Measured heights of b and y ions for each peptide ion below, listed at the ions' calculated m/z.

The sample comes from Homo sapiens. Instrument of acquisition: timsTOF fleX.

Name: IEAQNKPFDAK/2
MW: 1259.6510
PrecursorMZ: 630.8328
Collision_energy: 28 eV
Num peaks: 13
243.134 999 b_2+
314.171 611 b_3+
480.245 266 y_4+
556.273 444 b_5+
577.298 655 y_5+
705.393 322 y_6+
819.436 522 y_7+
928.489 100 b_8+
947.495 222 y_8+
1018.532 100 y_9+
1043.516 666 b_9+
1114.553 244 b_10+
1147.574 300 y_10+

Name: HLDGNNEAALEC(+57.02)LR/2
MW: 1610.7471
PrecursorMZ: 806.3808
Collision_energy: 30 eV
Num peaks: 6
251.150 999 b_2+
537.242 348 b_5+
651.284 939 b_6+
761.397 515 y_6+
922.401 500 b_9+
1361.611 333 y_12+

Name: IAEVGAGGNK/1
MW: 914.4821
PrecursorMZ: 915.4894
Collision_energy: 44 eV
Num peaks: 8
314.171 898 b_3+
446.236 479 y_5+
503.257 714 y_6+
541.298 781 b_6+
602.326 999 y_7+
655.341 772 b_8+
731.368 428 y_8+
769.384 495 b_9+

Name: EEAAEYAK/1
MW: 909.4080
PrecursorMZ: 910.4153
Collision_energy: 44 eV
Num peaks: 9
330.130 999 b_3+
381.213 967 y_3+
510.256 444 y_4+
530.209 919 b_5+
581.293 856 y_5+
652.330 349 y_6+
693.273 317 b_6+
764.310 872 b_7+
781.373 983 y_7+

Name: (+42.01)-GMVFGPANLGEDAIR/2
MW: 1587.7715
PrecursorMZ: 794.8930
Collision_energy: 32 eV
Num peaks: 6
702.328 715 b_7+
773.415 558 y_7+
816.371 372 b_8+
887.458 696 y_8+
929.455 999 b_9+
1358.706 215 y_13+

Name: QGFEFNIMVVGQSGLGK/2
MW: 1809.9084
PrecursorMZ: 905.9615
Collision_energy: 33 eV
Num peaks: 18
333.156 781 b_3+
374.240 191 y_4+
461.272 699 y_5+
462.198 572 b_4+
589.330 581 y_6+
609.267 427 b_5+
646.352 509 y_7+
723.310 381 b_6+
745.420 936 y_8+
836.394 363 b_7+
844.489 445 y_9+
967.434 608 b_8+
975.529 463 y_10+
1066.503 300 b_9+
1088.613 300 y_11+
1165.571 699 b_10+
1202.656 354 y_12+
1349.725 999 y_13+

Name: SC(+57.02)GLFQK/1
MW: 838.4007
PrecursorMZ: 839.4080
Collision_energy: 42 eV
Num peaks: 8
305.091 985 b_3+
418.175 535 b_4+
422.240 802 y_3+
535.324 718 y_4+
565.244 999 b_5+
592.345 506 y_5+
693.302 689 b_6+
752.376 844 y_6+

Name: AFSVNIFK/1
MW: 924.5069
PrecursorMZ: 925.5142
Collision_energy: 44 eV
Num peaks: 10
294.181 635 y_2+
405.213 607 b_4+
407.265 797 y_3+
519.256 823 b_5+
521.308 810 y_4+
620.377 999 y_5+
632.340 297 b_6+
707.409 783 y_6+
779.409 554 b_7+
854.477 904 y_7+

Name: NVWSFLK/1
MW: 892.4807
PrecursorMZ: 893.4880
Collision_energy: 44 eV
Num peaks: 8
260.197 999 y_2+
400.198 594 b_3+
487.230 353 b_4+
494.297 353 y_4+
634.298 680 b_5+
680.377 370 y_5+
747.382 715 b_6+
779.445 310 y_6+